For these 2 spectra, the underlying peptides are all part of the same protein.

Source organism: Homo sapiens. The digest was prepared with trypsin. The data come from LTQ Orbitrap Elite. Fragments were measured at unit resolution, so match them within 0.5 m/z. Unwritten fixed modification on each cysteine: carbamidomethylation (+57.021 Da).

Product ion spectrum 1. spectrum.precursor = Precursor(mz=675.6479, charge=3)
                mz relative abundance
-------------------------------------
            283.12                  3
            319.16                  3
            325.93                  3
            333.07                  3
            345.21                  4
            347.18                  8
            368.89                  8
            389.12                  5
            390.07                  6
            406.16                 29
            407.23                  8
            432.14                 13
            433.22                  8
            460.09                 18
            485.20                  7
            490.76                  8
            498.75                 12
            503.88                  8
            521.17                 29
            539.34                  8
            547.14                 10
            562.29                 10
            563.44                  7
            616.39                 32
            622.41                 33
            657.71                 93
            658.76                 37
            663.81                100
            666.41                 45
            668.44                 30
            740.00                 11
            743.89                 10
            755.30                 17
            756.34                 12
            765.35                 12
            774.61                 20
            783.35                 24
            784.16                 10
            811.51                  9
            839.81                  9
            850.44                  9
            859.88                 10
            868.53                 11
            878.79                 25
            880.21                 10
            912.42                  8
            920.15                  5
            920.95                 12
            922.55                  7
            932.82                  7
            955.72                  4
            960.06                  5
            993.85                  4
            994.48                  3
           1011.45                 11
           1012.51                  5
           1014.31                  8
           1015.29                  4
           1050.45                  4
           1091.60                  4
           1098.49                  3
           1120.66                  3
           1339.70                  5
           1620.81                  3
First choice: AAFGISDSYVDGSSFDPQR[+6.0201] (99%)
Fragment ions:
y3: 406.16
y4: 521.17
y5: 668.44
y6: 755.30
y9: 1014.31
y13^2+: 740.00
y14^2+: 783.35
y15^2+: 839.81
y16^2+: 868.53
b4: 347.18
b5: 460.09
b6: 547.14
b9: 912.42
b10: 1011.45
y3-NH3: 389.12
y9-H2O^2+: 498.75
y17-H2O^2+: 932.82
b15-H2O^2+: 743.89
a4: 319.16
a5: 432.14
y16-NH3^2+ or y16-H2O^2+: 859.88
y3 13C: 407.23
b10 13C: 1012.51
y9 13C: 1015.29

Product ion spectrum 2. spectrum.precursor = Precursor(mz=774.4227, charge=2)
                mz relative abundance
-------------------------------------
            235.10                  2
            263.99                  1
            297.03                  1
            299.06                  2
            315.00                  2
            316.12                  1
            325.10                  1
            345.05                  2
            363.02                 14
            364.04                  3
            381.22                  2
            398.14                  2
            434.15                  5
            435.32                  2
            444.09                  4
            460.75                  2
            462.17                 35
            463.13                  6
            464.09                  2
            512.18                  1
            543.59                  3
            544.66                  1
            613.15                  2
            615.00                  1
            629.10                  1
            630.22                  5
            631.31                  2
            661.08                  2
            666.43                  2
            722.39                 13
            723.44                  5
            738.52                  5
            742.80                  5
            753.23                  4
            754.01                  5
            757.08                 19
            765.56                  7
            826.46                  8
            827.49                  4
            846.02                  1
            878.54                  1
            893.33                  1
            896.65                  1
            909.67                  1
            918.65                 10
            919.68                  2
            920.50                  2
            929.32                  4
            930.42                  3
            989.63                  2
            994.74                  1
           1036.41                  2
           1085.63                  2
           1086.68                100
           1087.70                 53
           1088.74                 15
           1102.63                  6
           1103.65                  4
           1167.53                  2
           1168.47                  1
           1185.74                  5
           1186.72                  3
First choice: M[+15.9949]SQVPAPVPLMSLR[+6.0201] (99%)
Fragment ions:
y6: 722.39
y8: 918.65
y10: 1086.68
y11: 1185.74
b3: 363.02
b4: 462.17
b6: 630.22
b8: 826.46
b4-H2O: 444.09
a4: 434.15
parent-H2O^2+: 765.56
b3 13C: 364.04
b4 13C: 463.13
b6 13C: 631.31
y6 13C: 723.44
b8 13C: 827.49
y8 13C: 919.68
y10 13C: 1087.70
y11 13C: 1186.72

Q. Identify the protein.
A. Serine/arginine repetitive matrix protein 2 (SRRM2, Q9UQ35).